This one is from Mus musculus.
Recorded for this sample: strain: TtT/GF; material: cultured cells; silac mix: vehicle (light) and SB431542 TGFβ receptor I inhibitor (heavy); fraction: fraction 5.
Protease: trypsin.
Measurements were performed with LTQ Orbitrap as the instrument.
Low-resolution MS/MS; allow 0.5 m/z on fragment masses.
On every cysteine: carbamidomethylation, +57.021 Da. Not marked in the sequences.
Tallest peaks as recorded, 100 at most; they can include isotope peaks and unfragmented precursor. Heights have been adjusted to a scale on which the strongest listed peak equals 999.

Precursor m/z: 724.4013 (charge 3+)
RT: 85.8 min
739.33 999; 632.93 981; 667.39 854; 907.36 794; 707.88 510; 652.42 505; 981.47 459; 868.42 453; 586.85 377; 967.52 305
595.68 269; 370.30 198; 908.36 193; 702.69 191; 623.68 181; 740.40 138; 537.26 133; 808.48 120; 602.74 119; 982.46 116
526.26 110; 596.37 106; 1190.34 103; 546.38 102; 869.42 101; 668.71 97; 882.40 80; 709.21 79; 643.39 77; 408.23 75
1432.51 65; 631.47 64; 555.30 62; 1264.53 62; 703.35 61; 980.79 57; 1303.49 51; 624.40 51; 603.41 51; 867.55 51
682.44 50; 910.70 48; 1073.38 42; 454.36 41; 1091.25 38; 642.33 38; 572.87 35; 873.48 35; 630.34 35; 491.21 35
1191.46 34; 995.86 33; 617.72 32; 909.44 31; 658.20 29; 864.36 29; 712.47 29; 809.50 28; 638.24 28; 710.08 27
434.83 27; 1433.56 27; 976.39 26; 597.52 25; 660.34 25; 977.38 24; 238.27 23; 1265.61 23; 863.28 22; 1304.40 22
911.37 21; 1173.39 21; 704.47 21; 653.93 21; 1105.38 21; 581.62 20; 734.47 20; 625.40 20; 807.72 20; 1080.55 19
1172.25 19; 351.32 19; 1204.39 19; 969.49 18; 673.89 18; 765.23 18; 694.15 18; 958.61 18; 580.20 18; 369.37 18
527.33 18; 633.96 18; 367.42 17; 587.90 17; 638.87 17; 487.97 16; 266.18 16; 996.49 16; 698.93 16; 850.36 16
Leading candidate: TLHVEEVVPSVIEPSFGLGR[Label:13C(6)]
Probability correct: 99%
Modifications: a heavy SILAC label on R20 | Formula: C92[13C]6H157N25O30 | Error: +4.2 ppm | Bonds covered: 13 of 19 | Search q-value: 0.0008 | Measured neutral mass: 2170.182 Da
Peaks accounted for:
370.30 → y7++
408.23 → y4
491.21 → y9++
537.26 → y5-H2O or b10-H2O++
546.38 → b10++
555.30 → y5
580.20 → b5
586.85 → b11-H2O++
595.68 → b11++
623.68 → y12-H2O++
632.93 → y12++
642.33 → y6
652.42 → b12++
682.44 → y13++
707.88 → b13-H2O++
709.21 → b6
710.08 → b6 iso1
739.33 → y7
740.40 → y7 iso1
808.48 → b7
809.50 → b7 iso1
868.42 → y8
869.42 → y8 iso1
882.40 → b16++
907.36 → b8
908.36 → b8 iso1
967.52 → b18++
981.47 → y9
982.46 → y9 iso1
995.86 → b19++
1080.55 → y10
1264.53 → y12
1265.61 → y12 iso1